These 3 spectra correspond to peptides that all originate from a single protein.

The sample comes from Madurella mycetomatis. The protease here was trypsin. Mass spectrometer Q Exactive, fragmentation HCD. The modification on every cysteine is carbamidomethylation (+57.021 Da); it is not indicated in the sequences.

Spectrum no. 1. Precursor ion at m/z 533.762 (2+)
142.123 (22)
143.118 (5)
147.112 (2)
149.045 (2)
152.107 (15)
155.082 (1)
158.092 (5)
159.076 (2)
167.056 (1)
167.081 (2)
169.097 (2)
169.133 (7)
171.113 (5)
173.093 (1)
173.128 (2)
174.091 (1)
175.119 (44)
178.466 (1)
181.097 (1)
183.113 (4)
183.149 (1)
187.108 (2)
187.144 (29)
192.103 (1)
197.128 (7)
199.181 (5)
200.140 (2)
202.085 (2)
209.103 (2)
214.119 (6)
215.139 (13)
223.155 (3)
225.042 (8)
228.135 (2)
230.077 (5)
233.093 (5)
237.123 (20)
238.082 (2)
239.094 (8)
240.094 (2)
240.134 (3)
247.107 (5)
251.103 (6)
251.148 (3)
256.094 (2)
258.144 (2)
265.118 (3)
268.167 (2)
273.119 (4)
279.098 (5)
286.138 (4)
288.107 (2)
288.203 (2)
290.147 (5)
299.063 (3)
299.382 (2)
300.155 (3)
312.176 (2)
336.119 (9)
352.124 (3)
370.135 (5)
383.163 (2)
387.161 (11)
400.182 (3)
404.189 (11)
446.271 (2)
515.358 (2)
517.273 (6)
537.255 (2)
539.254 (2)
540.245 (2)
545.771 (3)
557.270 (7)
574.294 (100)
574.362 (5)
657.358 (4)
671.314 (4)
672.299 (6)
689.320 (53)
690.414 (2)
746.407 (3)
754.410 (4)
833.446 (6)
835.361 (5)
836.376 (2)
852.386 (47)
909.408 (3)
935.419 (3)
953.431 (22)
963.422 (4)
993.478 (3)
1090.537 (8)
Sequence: LTYDGLNDR
Certainty: confident
Peak assignments:
y1 175.12
y2 290.15
y3 404.19
y4 517.27
y5 574.29
y6 689.32
y7 852.39
y8 953.43
b2 215.14
y1-NH3 158.09
y2-NH3 273.12
y3-NH3 387.16
y5-NH3 557.27
y6-H2O 671.31
y6-NH3 672.30
y7-NH3 835.36
y8-H2O 935.42
b2-H2O 197.13
a2 187.14
internal GL-CO 143.12
internal GL 171.11
internal LN-CO 200.14
internal LN 228.14
internal ND 230.08
internal TY-CO 237.12
internal TY-H2O 247.11
internal YD-CO 251.10
internal TY 265.12
internal YD 279.10
internal DGL 286.14
internal YDG 336.12
internal DGLN 400.18

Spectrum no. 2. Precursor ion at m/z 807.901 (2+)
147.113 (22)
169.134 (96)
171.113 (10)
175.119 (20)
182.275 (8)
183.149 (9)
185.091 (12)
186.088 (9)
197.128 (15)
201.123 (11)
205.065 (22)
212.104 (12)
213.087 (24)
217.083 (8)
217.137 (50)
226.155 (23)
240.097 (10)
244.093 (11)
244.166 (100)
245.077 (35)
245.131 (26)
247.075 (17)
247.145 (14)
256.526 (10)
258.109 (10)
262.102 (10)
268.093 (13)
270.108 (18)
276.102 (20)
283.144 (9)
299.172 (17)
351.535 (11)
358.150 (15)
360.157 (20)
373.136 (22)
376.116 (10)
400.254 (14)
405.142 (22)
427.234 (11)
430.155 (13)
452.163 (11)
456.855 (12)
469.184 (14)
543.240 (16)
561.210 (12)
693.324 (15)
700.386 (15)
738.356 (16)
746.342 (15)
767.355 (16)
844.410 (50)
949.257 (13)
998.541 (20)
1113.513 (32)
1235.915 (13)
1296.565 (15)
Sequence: LMDEQGLQWNGVPK
Certainty: confident
Peak assignments:
y1 147.11
y2 244.17
y4 400.25
y9 998.54
b2 245.13
b3 360.16
y2-H2O 226.16
a2 217.14
internal QGL 299.17
internal WNG 358.15
internal DEQ 373.14
internal MDE 376.12
internal DEQG 430.16

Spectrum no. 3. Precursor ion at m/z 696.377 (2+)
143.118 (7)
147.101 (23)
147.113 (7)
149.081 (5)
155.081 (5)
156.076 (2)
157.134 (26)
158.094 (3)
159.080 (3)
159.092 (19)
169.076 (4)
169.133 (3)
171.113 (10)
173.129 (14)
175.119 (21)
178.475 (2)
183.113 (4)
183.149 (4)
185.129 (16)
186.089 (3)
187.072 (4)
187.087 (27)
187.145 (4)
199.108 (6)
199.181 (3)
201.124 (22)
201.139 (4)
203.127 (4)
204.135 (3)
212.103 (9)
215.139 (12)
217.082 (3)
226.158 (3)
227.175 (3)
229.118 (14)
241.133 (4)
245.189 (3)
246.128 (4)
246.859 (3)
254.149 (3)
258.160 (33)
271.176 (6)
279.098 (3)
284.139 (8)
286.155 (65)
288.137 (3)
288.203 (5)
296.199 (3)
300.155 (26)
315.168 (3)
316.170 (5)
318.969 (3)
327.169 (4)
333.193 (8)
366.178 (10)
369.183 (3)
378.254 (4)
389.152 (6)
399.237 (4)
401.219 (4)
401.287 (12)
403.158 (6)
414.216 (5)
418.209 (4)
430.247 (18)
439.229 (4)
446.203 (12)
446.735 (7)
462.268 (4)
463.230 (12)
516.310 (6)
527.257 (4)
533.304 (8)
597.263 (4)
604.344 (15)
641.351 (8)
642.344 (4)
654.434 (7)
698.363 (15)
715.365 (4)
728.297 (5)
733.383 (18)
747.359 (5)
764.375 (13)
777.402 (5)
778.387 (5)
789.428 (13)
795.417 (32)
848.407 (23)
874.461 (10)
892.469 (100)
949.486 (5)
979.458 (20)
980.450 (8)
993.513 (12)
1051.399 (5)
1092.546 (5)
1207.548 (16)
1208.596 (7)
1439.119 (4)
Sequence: VWLTPPGPNPWK
Certainty: confident
Peak assignments:
y1 147.11
y2 333.19
y3 430.25
y5 641.35
y6 698.36
y7 795.42
y8 892.47
y8++ 446.74
y9 993.51
b2 286.16
b3 399.24
y2-NH3 316.17
y4-NH3 527.26
y7-NH3 778.39
a2 258.16
internal PGPN 366.18
internal WLT 401.22
internal PPGPN 463.23
imm W 159.09

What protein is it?
glutathione transferase (MMYC01_203051, A0A175W609).

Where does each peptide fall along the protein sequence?
VWLTPPGPNPWK (13-24), LTYDGLNDR (92-100), LMDEQGLQWNGVPK (224-237).

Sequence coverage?
35 of the 259 residues, or 14%.